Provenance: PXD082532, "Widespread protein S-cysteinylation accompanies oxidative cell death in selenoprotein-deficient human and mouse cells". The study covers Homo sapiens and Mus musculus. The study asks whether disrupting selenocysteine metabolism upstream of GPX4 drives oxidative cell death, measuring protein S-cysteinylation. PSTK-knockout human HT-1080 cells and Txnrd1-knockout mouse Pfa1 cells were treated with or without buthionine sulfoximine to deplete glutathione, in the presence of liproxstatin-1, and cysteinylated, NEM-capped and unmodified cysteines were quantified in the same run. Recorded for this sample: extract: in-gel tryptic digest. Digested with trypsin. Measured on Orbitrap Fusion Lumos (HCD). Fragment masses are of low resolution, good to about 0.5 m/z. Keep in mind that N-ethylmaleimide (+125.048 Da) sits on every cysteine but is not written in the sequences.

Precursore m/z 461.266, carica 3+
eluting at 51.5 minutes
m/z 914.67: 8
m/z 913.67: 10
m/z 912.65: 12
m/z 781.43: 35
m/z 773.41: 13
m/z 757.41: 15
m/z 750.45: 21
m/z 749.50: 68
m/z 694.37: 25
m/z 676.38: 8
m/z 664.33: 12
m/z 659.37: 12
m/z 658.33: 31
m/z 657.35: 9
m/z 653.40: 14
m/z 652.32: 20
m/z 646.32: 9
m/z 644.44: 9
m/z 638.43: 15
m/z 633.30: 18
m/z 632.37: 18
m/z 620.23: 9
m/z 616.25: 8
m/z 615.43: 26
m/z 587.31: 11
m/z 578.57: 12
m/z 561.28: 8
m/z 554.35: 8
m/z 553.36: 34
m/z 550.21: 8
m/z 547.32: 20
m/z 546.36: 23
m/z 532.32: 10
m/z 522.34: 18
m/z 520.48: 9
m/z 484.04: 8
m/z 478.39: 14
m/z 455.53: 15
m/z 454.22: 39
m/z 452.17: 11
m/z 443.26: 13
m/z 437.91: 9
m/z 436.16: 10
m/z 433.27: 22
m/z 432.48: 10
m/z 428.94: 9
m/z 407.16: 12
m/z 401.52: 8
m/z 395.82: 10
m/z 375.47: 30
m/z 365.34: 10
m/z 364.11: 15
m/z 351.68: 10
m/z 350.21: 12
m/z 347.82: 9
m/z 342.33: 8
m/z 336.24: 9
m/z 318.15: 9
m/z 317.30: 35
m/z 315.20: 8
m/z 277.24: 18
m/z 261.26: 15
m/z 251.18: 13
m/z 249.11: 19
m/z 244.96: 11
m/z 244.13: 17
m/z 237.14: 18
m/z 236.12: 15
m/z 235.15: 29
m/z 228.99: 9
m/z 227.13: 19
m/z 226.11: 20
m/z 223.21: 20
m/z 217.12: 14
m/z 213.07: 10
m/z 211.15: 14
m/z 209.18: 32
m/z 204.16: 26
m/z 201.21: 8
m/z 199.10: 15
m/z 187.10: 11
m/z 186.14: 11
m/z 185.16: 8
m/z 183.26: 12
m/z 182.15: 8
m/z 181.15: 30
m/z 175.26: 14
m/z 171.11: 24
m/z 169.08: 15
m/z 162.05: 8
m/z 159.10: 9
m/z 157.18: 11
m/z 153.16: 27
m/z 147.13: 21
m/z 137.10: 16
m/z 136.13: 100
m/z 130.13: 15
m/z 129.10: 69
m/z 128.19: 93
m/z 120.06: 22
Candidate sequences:
1. (ac)-LADKYPVVHIGK (0.80)
Matched peaks:
- a1, 128.19
- imm Y, 136.13
- y1, 147.13
- y2-H2O, 186.14
- y2, 204.16
- b2-H2O, 209.18
- y3, 317.30
- b3, 342.33
- y7++, 375.47
- y4, 454.22
- y5, 553.36
- y5 isotope, 554.35
- y10++, 578.57
- b5, 633.30
- y7, 749.50
- y7 isotope, 750.45
- y8, 912.65